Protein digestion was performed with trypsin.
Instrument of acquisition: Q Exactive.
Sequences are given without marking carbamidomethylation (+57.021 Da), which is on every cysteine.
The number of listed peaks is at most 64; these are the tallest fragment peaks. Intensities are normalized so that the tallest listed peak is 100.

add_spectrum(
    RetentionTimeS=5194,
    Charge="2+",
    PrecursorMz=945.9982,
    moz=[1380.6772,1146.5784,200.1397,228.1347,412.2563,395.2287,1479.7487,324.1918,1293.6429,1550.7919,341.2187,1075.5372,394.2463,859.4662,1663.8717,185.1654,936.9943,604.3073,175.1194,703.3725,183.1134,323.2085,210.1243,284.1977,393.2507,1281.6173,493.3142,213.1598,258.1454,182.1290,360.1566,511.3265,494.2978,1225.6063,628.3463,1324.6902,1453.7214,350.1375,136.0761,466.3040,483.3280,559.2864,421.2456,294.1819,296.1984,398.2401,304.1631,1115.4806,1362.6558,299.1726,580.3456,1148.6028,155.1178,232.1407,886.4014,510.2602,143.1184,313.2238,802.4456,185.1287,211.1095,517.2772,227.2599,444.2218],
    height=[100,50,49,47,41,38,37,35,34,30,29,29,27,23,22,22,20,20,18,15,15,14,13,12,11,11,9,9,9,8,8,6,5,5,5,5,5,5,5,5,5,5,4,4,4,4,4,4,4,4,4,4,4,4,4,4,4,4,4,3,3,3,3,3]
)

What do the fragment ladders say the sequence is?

In neutral form, the 2+ precursor at m/z 945.9982 has a mass of 1889.982 Da.

Series: y; read from: C-terminus; start: water plus a proton (19.018):
y1 175.1194: +156.1016 = R
y2 304.1631: +129.0437 = E
y4 517.2772: +213.1141 = possibly G + R, or N + V (order not shown)
y5 604.3073: +87.0301 = S
y6 703.3725: +99.0652 = V
y7 802.4456: +99.0731 = V
y8 859.4662: +57.0206 = G
y10 1075.5372: +216.0710 = possibly D + T, or E + S (order not shown)
y11 1146.5784: +71.0412 = A
y12 1293.6429: +147.0645 = F
y13 1380.6772: +87.0343 = S
y14 1479.7487: +99.0715 = V
y15 1550.7919: +71.0432 = A
y16 1663.8717: +113.0798 = L/I
Interval from the last y ion to the full peptide (MH+): 227.12 = possibly L/I + N, or Q + V (order not shown)

b series, reading in from the N-terminus, initial value a proton (1.007):
b2 228.1347: +227.1274 = possibly A + R, or L/I + N, or Q + V (order not shown)
b3 341.2187: +113.0840 = L/I
b4 412.2563: +71.0376 = A
b5 511.3265: +99.0702 = V

Reading, N- to C-terminus: <gap 227.1274>LAVSFA<gap 216.0710>GVVS<gap 213.1141>ER (unresolved stretches are given as masses). L stands for leucine or isoleucine, which have the same mass.

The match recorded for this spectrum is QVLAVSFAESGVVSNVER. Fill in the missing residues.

QV weighs 227.127, for the gap of 227.1274.
ES weighs 216.075, for the gap of 216.0710.
NV weighs 213.111, for the gap of 213.1141.
The peptide's calculated mass is 1889.985 Da.

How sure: almost certain, 99%
Annotated peaks:
175.1194: y1
304.1631: y2
517.2772: y4
604.3073: y5
703.3725: y6
802.4456: y7
859.4662: y8
1075.5372: y10
1146.5784: y11
1293.6429: y12
1380.6772: y13
1479.7487: y14
1550.7919: y15
1663.8717: y16
228.1347: b2
341.2187: b3
412.2563: b4
511.3265: b5
1362.6558: y13-18
210.1243: b2-18
211.1095: b2-17
323.2085: b3-18
324.1918: b3-17
394.2463: b4-18
395.2287: b4-17
493.3142: b5-18
494.2978: b5-17
580.3456: b6-18
200.1397: a2
313.2238: a3
483.3280: a5
936.9943: parent-18(2+)
185.1287: int. LA
185.1654: int. VL-28
213.1598: int. VL
258.1454: int. AVS
284.1977: int. VLA